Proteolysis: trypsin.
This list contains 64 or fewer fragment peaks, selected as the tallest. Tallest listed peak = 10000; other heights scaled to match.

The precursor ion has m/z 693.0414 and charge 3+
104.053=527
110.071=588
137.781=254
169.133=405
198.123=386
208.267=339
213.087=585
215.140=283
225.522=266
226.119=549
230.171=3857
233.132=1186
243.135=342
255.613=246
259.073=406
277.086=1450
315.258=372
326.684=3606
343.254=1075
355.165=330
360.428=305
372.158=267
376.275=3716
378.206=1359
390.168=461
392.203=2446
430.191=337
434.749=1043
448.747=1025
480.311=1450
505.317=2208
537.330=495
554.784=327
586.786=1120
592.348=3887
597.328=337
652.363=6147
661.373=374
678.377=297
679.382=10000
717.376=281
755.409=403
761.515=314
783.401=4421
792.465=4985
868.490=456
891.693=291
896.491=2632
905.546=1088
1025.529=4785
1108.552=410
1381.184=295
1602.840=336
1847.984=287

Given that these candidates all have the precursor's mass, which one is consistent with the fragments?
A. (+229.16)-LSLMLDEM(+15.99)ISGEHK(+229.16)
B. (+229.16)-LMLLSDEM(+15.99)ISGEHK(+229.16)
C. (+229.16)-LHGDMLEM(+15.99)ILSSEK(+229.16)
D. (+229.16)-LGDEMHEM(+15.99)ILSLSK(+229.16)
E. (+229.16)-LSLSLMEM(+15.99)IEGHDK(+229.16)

Option C: (+229.16)-LHGDMLEM(+15.99)ILSSEK(+229.16). Compare the matched b and y ions: 2 for A, 2 for B, 17 for C, 3 for D and 2 for E.

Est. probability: 99%
Assigned peaks: y4 (679.382), b4 (652.363), y5 (792.465), b7 (1025.529), b5 (783.401), y3 (592.348), tag ion (230.171), y1 (376.275), b4++ (326.684), b6 (896.491), b5++ (392.203), y2 (505.317), internal EM(+15.99) (277.086), b2 (480.311), b8++ (586.786), y6 (905.546), b1 (343.254), b6++ (448.747), immonium H (110.071), immonium M (104.053), b3 (537.330), internal LEM(+15.99) (390.168), a6 (868.490), internal EM(+15.99)-H2O (259.073), a5 (755.409), y4-H2O (661.373), a1 (315.258), internal LE (243.135), internal LE-CO (215.140), internal LEM(+15.99)-H2O (372.158)